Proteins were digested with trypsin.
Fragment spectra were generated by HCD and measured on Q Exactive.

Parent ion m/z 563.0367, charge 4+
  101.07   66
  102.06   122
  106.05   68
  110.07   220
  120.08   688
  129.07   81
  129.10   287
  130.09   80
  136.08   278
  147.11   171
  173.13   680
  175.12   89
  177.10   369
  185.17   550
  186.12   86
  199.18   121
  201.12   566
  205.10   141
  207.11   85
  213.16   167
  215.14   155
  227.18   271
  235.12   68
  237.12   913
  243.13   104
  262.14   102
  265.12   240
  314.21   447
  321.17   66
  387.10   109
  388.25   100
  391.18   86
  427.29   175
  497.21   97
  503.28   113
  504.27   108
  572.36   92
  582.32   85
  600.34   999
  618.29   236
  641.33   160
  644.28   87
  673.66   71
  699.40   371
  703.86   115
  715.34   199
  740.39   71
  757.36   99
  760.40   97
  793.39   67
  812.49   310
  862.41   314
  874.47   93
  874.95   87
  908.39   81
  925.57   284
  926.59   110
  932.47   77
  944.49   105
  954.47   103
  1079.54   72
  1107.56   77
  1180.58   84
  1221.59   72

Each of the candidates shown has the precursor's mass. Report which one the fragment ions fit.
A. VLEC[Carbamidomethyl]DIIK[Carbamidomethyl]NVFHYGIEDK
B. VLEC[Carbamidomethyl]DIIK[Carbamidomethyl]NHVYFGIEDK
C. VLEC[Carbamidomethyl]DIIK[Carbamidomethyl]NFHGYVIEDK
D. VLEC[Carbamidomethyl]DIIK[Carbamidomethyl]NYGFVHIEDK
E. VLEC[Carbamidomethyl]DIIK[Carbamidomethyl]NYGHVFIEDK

Choose D, VLEC[Carbamidomethyl]DIIK[Carbamidomethyl]NYGFVHIEDK. The counts of b and y ions that match are 11 for A, 11 for B, 11 for C, 15 for D and 12 for E.

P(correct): 90%
Annotated peaks: Imm-F = 120.08 | a2 = 185.17 | a3 = 314.21 | y1-H2O = 129.10 | Imm-Y = 136.08 | Imm-H = 110.07 | y1 = 147.11 | b2 = 213.16 | y5 = 641.33 | Imm-E = 102.06 | y11++ = 703.86 | y4 = 504.27 | y8 = 944.49 | y15++ = 954.47 | y2 = 262.14 | y12++ = 760.40 | y14++ = 874.47 | y3 = 391.18 | y1-NH3 = 130.09 | y9 = 1107.56 | y10 = 1221.59 | y6 = 740.39 | y5++ = 321.17